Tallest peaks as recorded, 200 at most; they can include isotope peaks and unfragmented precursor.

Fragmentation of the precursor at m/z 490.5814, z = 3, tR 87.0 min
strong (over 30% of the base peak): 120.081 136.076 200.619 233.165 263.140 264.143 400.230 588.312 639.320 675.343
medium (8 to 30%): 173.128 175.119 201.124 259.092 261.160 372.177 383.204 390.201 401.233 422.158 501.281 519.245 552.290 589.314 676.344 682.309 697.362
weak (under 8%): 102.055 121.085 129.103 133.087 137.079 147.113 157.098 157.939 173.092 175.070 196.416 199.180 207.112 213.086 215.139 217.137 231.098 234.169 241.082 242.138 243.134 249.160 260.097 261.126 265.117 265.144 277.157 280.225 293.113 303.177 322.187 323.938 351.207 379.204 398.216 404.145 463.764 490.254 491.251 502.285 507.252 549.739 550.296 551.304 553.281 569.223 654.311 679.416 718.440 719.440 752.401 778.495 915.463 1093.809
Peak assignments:
imm E: 102.055
imm F: 120.081
imm F 13C: 121.085
imm Y: 136.076
imm Y 13C: 137.079
internal LS-CO: 173.128
internal SS: 175.070
y1: 175.119
y3 2+: 200.619
internal LS: 201.124
internal LE-CO: 215.139
internal EE-CO: 231.098
a2: 233.165
a2 13C: 234.169
internal EE-H2O: 241.082
y4-H2O 2+: 242.138
internal LE: 243.134
internal YL-CO: 249.160
internal EE: 259.092
internal EE 13C: 260.097
b2: 261.160
internal EY-CO: 265.117
internal YL: 277.157
internal EY: 293.113
y2: 303.177
internal LEE: 372.177
y3-NH3: 383.204
b3: 390.201
y3: 400.230
y3 13C: 401.233
internal EEY-H2O: 404.145
internal EEY: 422.158
a4: 491.251
y4: 501.281
y4 13C: 502.285
b4: 519.245
y5: 588.312
y5 13C: 589.314
a5: 654.311
y6: 675.343
y6 13C: 676.344
b5: 682.309
Likeliest peptide: FLEEYLSSTPQR, 99%
Modified residues: none
Calculated mass: 1468.7198 Da
Error: +1.7 ppm
Explained intensity: 76%
Protein: Dolichyl-diphosphooligosaccharide--protein glycosyltransferase subunit DAD1 (Dad1, P61804)
Location: 12-23
Measured neutral mass: 1468.722 Da

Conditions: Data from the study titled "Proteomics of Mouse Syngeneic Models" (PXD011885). Species sampled: Mus musculus. Experimental condition: strain: EMT6; tumor type: breast cancer; extract: membrane-enriched fraction. Proteolysis was carried out with trypsin. Instrument: Q Exactive (fragmentation by HCD).